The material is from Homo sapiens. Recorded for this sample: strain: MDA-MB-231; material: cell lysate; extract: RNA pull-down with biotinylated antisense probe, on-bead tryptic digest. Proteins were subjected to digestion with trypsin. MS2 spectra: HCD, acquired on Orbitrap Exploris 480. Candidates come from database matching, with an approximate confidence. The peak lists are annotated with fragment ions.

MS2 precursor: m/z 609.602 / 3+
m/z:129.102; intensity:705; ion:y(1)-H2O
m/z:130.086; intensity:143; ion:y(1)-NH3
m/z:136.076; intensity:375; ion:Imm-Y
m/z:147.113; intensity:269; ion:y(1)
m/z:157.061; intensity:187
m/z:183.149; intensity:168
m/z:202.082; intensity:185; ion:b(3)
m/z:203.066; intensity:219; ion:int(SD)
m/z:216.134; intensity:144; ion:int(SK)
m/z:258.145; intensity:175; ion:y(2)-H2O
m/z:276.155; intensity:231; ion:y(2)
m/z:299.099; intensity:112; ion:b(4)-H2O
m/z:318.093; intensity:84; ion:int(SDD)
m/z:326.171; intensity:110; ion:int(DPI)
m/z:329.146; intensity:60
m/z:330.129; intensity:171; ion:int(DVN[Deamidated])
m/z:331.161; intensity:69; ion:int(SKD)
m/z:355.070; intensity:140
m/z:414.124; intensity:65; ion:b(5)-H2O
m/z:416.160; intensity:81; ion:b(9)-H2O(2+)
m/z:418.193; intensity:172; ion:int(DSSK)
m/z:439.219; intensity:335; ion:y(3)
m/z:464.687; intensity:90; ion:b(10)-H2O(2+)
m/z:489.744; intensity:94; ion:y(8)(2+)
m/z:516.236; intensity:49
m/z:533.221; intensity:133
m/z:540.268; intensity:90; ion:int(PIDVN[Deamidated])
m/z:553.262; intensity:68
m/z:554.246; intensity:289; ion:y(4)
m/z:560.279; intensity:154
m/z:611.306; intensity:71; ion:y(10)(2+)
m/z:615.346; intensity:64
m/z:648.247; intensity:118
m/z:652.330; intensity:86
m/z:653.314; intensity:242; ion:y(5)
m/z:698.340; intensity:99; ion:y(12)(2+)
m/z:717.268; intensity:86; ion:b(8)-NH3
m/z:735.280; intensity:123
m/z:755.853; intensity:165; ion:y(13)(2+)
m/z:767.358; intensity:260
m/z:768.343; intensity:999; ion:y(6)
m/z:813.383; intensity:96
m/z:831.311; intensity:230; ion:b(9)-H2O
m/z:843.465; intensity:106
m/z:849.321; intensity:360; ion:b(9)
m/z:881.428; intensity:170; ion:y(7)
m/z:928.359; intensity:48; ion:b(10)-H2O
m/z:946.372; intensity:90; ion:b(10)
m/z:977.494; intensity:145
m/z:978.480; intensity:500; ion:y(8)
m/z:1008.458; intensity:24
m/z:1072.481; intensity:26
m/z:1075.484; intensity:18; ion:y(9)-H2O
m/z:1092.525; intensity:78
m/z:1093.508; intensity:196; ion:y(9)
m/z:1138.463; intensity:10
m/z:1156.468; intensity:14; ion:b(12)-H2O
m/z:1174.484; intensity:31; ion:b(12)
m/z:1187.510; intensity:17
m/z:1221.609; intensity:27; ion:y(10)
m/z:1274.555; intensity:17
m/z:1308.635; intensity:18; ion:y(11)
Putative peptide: GGSDDSSKDPIDVN[Deamidated]YEK
Assignment confidence: very strong, 98%
Could also be: nothing close
Modifications: deamidation on N14
Molecular formula: C75H115N19O34
Share of listed intensity explained: 78%
Cleavages seen: 14 of 16
Source protein: Poly [ADP-ribose] polymerase 1 (PARP1, P09874)
Position in protein: 780-796
Taxon: Homo sapiens
Measured neutral mass: 1825.784 Da
Order not fixed by the main ion series: G1-S3